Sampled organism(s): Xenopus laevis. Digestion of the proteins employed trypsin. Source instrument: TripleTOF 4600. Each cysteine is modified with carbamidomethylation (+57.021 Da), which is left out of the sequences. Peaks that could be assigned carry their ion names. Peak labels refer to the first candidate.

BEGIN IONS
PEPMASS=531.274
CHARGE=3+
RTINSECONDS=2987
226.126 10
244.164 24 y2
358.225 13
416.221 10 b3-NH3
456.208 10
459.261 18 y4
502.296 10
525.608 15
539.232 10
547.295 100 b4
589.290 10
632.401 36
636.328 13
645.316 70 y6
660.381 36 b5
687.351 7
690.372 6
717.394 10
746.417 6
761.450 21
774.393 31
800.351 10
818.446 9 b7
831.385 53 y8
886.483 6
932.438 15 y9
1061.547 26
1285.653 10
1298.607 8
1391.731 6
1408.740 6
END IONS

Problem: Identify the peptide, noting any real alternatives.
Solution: RYLNLTGEGETNPK (almost certain)

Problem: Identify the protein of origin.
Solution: MGC69168 protein (slc25a13.L, Q6PCF1), residues 42 to 55.

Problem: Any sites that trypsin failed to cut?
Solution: The number of missed sites is 1: after R1.